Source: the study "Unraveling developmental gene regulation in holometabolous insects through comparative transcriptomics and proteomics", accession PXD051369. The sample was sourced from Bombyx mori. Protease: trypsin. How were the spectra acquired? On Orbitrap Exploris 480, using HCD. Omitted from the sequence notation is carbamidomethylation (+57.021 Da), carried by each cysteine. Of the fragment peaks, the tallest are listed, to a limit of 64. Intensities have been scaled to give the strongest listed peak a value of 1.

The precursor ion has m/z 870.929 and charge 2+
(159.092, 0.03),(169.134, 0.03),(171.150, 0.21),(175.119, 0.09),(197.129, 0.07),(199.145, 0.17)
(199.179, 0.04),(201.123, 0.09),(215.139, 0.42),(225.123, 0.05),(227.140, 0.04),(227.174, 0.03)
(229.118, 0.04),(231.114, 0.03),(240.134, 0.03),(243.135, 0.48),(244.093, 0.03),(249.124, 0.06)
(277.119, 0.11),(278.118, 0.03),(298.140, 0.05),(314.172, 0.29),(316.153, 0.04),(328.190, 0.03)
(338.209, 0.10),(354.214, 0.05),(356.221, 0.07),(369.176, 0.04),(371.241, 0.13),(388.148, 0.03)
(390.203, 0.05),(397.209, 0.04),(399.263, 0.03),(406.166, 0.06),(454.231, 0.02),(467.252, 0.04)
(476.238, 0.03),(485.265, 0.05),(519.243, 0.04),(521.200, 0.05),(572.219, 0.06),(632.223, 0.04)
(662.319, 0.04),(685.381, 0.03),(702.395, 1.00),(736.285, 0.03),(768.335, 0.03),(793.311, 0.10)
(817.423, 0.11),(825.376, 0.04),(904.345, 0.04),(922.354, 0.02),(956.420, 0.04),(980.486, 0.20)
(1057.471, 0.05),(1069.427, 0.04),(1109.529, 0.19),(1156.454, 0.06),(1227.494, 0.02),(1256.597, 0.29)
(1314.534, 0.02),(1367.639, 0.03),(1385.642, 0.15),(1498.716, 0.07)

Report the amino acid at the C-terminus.
R = arginine.

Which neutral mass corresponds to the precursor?
1739.843 Da, obtained as 2 × (m/z − 1.00728).

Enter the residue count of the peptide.
Peptide length = 14 residues.

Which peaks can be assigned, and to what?
175.119,y1
371.241,y3
702.395,y6
817.423,y7
980.486,y8
1109.529,y9
1256.597,y10
1385.642,y11
1498.716,y12
243.135,b2
356.221,b3
485.265,b4
354.214,y3-NH3
1367.639,y11-H2O
225.123,b2-H2O
338.209,b3-H2O
467.252,b4-H2O
215.139,a2
169.134,int PV-CO
197.129,int PV
199.179,int IL-CO
227.174,int IL
249.124,int EF-CO
277.119,int EF
390.203,int LEF
519.243,int LEFE

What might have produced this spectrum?
EILEFEYDPSFPVR
Assignment confidence: very high, 99%

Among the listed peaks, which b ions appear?
b2, b3 and b4.